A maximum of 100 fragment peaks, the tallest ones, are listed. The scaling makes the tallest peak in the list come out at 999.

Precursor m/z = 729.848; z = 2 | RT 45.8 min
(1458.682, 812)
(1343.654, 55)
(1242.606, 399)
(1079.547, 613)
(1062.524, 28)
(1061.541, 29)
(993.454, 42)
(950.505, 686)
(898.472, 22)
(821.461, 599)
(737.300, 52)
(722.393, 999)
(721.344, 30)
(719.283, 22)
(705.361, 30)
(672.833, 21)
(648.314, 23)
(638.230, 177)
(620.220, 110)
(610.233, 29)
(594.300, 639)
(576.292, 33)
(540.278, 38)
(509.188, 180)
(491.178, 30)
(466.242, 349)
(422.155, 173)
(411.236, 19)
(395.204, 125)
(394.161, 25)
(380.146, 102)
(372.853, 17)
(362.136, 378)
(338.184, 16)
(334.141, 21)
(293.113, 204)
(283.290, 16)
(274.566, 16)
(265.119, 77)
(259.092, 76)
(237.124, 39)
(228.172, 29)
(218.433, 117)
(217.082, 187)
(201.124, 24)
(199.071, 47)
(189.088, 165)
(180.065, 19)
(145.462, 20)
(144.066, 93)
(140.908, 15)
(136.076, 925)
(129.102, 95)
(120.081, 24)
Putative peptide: DTYEEVKQAGRY 99%
Mods: none
Calculated monoisotopic mass: 1457.6787 Da
Cleavages seen: 10 of 11
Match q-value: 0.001
From protein: Ethanolamine-phosphate cytidylyltransferase (PCYT2, Q99447)
Residues: 124-135
Stretches of unproven order: R11-Y12
Interpreted peaks:
m/z 136.08: imm(Y)
m/z 189.09: a2
m/z 199.07: b2-H2O
m/z 217.08: b2
m/z 228.17: int. VK
m/z 237.12: int. TY-CO
m/z 259.09: int. EE
m/z 265.12: int. TY
m/z 293.11: int. YE
m/z 338.18: y2
m/z 362.14: b3-H2O
m/z 380.15: b3
m/z 394.16: int. TYE
m/z 395.20: y3
m/z 411.24: y7²⁺
m/z 422.16: int. YEE
m/z 466.24: y4
m/z 491.18: b4-H2O
m/z 509.19: b4
m/z 540.28: y9²⁺
m/z 594.30: y5
m/z 610.23: a5
m/z 620.22: b5-H2O
m/z 638.23: b5
m/z 719.28: b6-H2O
m/z 722.39: y6
m/z 737.30: b6
m/z 821.46: y7
m/z 950.51: y8
m/z 993.45: b8
m/z 1061.54: y9-H2O
m/z 1062.52: y9-NH3
m/z 1079.55: y9
m/z 1242.61: y10
m/z 1343.65: y11
m/z 1458.68: prec

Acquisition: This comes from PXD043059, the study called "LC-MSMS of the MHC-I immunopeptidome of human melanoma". This sample is of Homo sapiens origin. Recorded for this sample: extract: MHC class I immunoprecipitated peptides. Take into account that no protease digestion was applied to these peptides. Data were collected on orbitrap.